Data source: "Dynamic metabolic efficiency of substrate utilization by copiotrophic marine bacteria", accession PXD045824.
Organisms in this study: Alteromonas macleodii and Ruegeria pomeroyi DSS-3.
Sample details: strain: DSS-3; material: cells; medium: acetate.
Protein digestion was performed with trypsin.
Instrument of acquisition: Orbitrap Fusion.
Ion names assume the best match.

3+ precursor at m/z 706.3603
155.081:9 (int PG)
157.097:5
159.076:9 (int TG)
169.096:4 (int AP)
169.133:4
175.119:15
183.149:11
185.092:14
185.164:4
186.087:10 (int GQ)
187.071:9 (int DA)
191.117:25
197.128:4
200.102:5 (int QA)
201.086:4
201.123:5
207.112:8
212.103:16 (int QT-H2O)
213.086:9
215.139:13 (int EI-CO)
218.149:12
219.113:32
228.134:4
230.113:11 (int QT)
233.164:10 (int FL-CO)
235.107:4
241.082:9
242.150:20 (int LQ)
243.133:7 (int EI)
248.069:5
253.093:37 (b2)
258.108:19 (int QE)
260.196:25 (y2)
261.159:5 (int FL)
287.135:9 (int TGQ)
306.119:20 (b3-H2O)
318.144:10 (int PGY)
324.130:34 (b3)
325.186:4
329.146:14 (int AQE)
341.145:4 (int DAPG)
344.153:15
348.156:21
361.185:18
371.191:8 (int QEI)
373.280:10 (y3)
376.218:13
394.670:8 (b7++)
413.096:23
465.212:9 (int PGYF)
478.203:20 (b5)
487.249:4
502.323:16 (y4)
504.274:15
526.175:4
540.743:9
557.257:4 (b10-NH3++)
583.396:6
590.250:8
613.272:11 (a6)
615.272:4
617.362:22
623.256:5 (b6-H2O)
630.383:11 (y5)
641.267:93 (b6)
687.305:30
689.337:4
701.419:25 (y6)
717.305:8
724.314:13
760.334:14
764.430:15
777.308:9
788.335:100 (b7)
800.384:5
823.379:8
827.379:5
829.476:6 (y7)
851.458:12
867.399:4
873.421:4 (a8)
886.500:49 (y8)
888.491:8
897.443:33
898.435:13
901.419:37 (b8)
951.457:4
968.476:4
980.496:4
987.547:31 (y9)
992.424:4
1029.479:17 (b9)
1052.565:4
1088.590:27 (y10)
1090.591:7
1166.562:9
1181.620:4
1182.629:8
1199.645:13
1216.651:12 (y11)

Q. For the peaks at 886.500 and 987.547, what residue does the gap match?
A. The two peaks differ by 101.047; this matches threonine (T), residue mass 101.048.

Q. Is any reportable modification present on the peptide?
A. None to report.

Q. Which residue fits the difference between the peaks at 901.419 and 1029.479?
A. With a residue mass of 128.059, glutamine (Q) matches the gap of 128.060.

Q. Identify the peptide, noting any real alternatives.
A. {"HDAPGYFLQTTGQAQEIIK": "near certain, 99%"}

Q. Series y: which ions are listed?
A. y2, y3, y4, y5, y6, y7, y8, y9, y10 and y11.

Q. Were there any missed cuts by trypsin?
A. None were missed.